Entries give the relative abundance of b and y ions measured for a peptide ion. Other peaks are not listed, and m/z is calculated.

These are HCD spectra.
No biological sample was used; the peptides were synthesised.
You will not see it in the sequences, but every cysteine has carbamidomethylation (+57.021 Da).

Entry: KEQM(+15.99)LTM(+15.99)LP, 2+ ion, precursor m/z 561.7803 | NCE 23
116.071 (100.0) y1
229.155 (28.6) y2
374.189 (2.7) b6(2+)
376.190 (2.6) y3
386.203 (2.4) b3
447.707 (33.1) b7(2+)
477.238 (5.2) y4
504.249 (36.1) b8(2+)
533.239 (2.3) b4
646.323 (8.4) b5
747.371 (8.2) b6
894.406 (57.3) b7
1007.490 (92.4) b8

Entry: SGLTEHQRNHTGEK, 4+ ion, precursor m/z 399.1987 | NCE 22
145.061 (16.8) b2
147.113 (15.5) y1
217.616 (2.7) y4(2+)
258.145 (5.3) b3
286.145 (3.7) y5(2+)
333.177 (4.7) y3
359.193 (4.5) b4
369.520 (11.2) y9(3+)
412.534 (7.7) y10(3+)
421.206 (4.0) b11(3+)
421.217 (4.0) y7(2+)
434.225 (9.4) y4
440.213 (10.3) b12(3+)
446.217 (84.7) y11(3+)
455.230 (3.0) b8(2+)
483.227 (4.5) b13(3+)
483.911 (83.7) y12(3+)
485.247 (13.5) y8(2+)
488.235 (8.1) b5
502.918 (100.0) y13(3+)
512.252 (5.7) b9(2+)
553.776 (8.8) y9(2+)
571.283 (5.1) y5
618.297 (11.4) y10(2+)
659.816 (3.8) b12(2+)
668.821 (23.2) y11(2+)

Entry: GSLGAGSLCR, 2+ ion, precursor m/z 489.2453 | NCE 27
145.061 (2.5) b2
175.119 (2.8) y1
258.145 (2.6) b3
296.647 (0.2) y5(2+)
315.166 (7.6) b4
332.166 (2.2) y6(2+)
335.150 (4.4) y2
360.677 (1.9) y7(2+)
386.203 (5.8) b5
417.219 (18.3) y8(2+)
443.225 (0.5) b6
448.234 (6.5) y3
460.735 (0.8) y9(2+)
530.257 (0.2) b7
535.266 (11.1) y4
592.287 (67.2) y5
663.324 (32.1) y6
720.346 (100.0) y7
833.430 (5.8) y8

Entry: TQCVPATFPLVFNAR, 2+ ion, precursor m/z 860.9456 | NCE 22
175.119 (0.6) y1
230.114 (15.9) b2
246.156 (0.7) y2
360.199 (1.8) y3
390.144 (25.9) b3
489.213 (46.6) b4
507.267 (6.2) y4
586.265 (0.9) b5
606.336 (1.3) y5
616.843 (10.3) y11(2+)
657.302 (1.9) b6
666.377 (2.3) y12(2+)
719.420 (0.3) y6
746.392 (4.5) y13(2+)
758.350 (3.4) b7
810.422 (0.7) y14(2+)
816.473 (14.1) y7
905.419 (5.3) b8
963.541 (6.7) y8
1002.471 (0.1) b9
1064.589 (4.3) y9
1115.555 (0.5) b10
1135.626 (2.2) y10
1214.624 (2.4) b11
1232.679 (100.0) y11
1331.747 (5.1) y12
1361.692 (0.5) b12
1475.735 (0.3) b13
1491.778 (5.7) y13
1546.772 (0.3) b14

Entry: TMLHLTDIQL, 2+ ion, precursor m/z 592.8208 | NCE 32
132.102 (14.1) y1
233.095 (4.5) b2
260.160 (6.8) y2
406.702 (8.6) b7(2+)
463.244 (2.1) b8(2+)
483.238 (18.5) b4
527.273 (0.8) b9(2+)
596.323 (23.1) b5
697.370 (9.4) b6
812.397 (100.0) b7
925.481 (26.1) b8
1053.540 (6.2) b9

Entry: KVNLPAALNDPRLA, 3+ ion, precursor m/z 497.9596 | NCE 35
203.139 (0.6) y2
228.171 (0.2) b2
228.650 (2.1) y4(2+)
276.679 (2.4) b5(2+)
286.164 (0.2) y5(2+)
312.197 (0.6) b6(2+)
342.214 (2.2) b3
347.716 (0.7) b7(2+)
359.240 (1.3) y3
399.727 (0.3) y7(2+)
404.258 (0.1) b8(2+)
455.298 (13.6) b4
456.293 (100.0) y4
461.279 (0.1) b9(2+)
518.793 (0.2) b10(2+)
519.291 (0.3) y10(2+)
552.350 (0.7) b5
567.319 (0.1) b11(2+)
571.320 (2.2) y5
623.388 (11.7) b6
645.370 (0.1) b12(2+)
685.363 (8.8) y6
694.425 (18.4) b7
798.447 (1.9) y7
807.509 (2.6) b8
869.484 (1.0) y8
921.552 (0.1) b9
940.521 (0.3) y9
1036.579 (0.1) b10
1037.574 (0.1) y10

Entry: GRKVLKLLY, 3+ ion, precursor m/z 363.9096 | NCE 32
171.616 (1.4) b3(2+)
182.081 (100.0) y1
214.130 (17.7) b2
221.150 (16.2) b4(2+)
277.692 (4.9) b5(2+)
295.165 (8.4) y2
341.740 (52.2) b6(2+)
342.225 (51.1) b3
398.282 (79.3) b7(2+)
408.249 (1.7) y3
441.293 (11.7) b4
454.824 (26.5) b8(2+)
536.344 (14.2) y4
554.377 (43.0) b5
649.428 (6.4) y5
682.472 (50.5) b6
795.556 (24.5) b7